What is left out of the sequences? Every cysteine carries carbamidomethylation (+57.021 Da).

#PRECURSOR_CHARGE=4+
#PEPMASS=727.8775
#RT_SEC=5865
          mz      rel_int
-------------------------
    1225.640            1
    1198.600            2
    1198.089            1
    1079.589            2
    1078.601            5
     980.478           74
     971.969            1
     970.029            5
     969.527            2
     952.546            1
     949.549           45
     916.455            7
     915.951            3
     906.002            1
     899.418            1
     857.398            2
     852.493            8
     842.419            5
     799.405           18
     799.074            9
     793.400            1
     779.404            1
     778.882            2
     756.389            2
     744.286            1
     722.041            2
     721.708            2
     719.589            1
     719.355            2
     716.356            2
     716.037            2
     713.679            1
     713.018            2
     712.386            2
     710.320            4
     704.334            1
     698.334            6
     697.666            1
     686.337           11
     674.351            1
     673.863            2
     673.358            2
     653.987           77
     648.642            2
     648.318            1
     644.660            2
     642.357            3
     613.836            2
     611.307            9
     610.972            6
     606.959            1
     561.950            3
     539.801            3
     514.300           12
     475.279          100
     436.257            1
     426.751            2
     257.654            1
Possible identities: not identified
Neutral mass: 2907.481 Da

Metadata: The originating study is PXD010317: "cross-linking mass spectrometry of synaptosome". The analysed material came from Mus musculus. Synaptosomes/microsomes isolated by sucrose-gradient centrifugation, cross-linked with 1 mM DSSO, reduced, alkylated, Lys-C/trypsin digested, SCX fractionated; C18 reversed-phase LC on Orbitrap with CID-MS2-MS3-ETD-MS2 acquisition. Sample details: run type: fraction series; strain: C57BL/6; material: cerebellum; extract: synaptosome fraction; treatment: DSSO cross-linking; fraction: SCX fraction 19. Proteins were digested with trypsin. MS/MS on LTQ Orbitrap Elite, fragmentation by CID.